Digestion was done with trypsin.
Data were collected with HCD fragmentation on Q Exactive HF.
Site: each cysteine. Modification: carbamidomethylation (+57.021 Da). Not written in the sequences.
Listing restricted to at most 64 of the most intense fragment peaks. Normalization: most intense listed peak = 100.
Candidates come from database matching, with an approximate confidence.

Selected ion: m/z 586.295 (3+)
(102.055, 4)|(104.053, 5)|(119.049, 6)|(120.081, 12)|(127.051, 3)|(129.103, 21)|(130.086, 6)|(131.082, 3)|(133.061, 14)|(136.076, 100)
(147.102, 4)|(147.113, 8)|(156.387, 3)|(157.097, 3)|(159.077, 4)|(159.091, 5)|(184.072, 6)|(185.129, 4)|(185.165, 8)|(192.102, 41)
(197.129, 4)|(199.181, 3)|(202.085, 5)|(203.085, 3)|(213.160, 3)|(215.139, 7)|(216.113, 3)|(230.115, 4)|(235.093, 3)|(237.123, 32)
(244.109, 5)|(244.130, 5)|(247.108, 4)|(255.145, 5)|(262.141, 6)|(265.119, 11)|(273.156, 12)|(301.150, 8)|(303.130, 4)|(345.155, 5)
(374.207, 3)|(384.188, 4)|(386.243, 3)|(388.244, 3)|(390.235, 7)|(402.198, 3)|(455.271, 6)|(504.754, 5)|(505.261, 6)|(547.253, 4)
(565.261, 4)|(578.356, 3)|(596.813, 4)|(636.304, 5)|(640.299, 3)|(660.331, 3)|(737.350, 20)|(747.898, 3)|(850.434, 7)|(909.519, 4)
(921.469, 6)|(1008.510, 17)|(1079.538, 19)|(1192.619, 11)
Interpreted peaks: y1 +K 147.113, y2 +D 262.141, y3 +K 390.235, y4 +D 505.261, y5 +M 636.304, y6 +T 737.350, y7 +I 850.434, y8 +A 921.469, y9 +S 1008.510, y9^2 504.754, y10 +A 1079.538, y11 +L 1192.619, y11^2 596.813, b2 +YT 265.119, b6 565.261, y1-18 129.103, y1-17 130.086, y2-18 244.130, b2-18 247.108, b6-18 547.253, b7-18 660.331, a2 237.123, TG-28 internal 131.082, GV internal 157.097, TG internal 159.077, LA internal 185.129, VL-28 internal 185.165, IT-18 internal 197.129, VL internal 213.160, IT internal 215.139, ASA internal 230.115, GSGV internal 301.150, TGSG internal 303.130, imm M 104.053, imm Y 136.076
Candidate: YTGSGVLASAITMDKDK (near certain)
Modified residues: none
Calculated monoisotopic mass: 1755.8713 Da
Backbone bonds with an ion: 12 of 16
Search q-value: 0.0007
Neutral mass: 1755.863 Da